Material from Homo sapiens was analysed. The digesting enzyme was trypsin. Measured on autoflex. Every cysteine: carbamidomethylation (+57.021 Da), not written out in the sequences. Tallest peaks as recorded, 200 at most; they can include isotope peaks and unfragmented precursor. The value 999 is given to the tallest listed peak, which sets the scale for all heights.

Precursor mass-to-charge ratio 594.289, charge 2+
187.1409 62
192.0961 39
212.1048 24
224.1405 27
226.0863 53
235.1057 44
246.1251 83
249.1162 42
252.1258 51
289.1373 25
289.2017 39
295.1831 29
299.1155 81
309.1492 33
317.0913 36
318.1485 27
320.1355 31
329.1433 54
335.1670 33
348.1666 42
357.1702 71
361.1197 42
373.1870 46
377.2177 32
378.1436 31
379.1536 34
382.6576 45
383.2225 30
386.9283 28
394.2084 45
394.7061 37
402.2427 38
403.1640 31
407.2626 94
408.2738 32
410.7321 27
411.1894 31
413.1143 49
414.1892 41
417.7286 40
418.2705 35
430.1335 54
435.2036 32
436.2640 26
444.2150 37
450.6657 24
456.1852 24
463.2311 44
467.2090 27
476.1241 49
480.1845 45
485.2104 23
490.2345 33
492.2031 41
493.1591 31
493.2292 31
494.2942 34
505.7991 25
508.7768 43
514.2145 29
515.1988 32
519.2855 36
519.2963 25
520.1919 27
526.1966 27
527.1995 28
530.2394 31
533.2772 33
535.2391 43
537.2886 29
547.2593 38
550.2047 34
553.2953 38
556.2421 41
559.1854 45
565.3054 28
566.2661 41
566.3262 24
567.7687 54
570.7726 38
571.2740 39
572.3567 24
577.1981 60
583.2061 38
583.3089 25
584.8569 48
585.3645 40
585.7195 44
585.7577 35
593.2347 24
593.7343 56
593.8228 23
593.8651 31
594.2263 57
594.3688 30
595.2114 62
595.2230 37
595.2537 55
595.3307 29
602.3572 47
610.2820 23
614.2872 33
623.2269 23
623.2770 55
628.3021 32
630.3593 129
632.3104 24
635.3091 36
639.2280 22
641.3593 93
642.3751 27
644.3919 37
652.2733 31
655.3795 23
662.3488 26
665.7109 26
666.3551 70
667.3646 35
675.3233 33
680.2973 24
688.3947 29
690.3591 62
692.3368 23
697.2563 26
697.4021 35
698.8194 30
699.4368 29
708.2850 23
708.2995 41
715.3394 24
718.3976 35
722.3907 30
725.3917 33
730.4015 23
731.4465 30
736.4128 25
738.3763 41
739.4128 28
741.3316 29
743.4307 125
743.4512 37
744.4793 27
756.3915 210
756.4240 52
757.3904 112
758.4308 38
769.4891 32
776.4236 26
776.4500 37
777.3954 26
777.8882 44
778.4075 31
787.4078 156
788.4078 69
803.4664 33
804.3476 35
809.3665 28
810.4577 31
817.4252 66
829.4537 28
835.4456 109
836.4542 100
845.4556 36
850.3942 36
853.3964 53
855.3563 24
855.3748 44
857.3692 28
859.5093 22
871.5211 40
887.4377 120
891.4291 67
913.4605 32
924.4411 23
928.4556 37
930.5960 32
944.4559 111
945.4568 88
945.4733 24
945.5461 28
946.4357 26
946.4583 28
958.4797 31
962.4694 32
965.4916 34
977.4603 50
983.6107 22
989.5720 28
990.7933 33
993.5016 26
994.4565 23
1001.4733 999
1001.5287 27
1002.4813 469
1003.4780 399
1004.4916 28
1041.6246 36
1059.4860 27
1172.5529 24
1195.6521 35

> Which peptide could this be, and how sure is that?
1) SVGGMDFSLFK (firm, 99%)

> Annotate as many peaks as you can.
[(407.26, "y3"), (444.22, "y7++"), (494.29, "y4"), (641.36, "y5"), (738.38, "y6-H2O"), (756.39, "y6"), (757.39, "y6 M+1"), (887.44, "y7"), (944.46, "y8"), (945.46, "y8 M+1"), (1001.47, "y9"), (1002.48, "y9 M+1"), (1003.48, "y9 M+2")]

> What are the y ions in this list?
y3, y4, y5, y6, y7, y8 and y9.